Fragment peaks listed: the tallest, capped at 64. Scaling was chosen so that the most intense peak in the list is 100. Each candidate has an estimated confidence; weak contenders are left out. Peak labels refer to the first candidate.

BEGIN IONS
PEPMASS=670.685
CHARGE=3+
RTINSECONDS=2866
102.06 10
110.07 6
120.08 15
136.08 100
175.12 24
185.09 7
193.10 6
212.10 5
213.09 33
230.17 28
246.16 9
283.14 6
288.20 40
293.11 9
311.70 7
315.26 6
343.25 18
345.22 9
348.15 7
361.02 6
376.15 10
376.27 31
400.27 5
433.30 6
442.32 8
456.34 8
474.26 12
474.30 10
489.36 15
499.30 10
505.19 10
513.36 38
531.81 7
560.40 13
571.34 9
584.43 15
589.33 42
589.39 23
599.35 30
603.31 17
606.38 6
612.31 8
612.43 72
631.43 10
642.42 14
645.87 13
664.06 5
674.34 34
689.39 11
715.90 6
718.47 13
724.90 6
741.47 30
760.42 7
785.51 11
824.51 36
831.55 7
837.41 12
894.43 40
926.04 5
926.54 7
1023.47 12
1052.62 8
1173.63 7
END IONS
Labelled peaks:
- 175.12: y(1)
- 246.16: y(2)
- 345.22: y(3)
- 474.26: y(4)
- 603.31: y(5)
- 674.34: y(6)
- 837.41: y(7)
- 894.43: y(8)
- 1023.47: y(9)
- 343.25: b(1)
- 456.34: b(2)
- 513.36: b(3)
- 612.43: b(4)
- 824.51: b(6)
- 1173.63: b(9)
- 315.26: a(1)
- 584.43: a(4)
- 185.09: internal PD-CO
- 213.09: internal PD
- 293.11: internal YE
- 376.15: internal PDY
- 505.19: internal PDYE
- 102.06: Imm-E
- 136.08: Imm-Y
- 230.17: cleaved tag
Ranked matches:
1) [TMT6plex]-LLGVPDYEGYAEEVAR, secure, 99%
PTMs: a TMT 6/10/11-plex tag on the N-terminus
Molecular formula: C88[13C]4H141N20[15N]O29
Calculated monoisotopic mass: 2009.0309 Da
Matched intensity: 55%
Residues the ladder does not order: P5-D6

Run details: The sample originates from Oceanidesulfovibrio marinus. Proteins were subjected to digestion with trypsin. Mass spectrometer Q Exactive Plus, fragmentation HCD.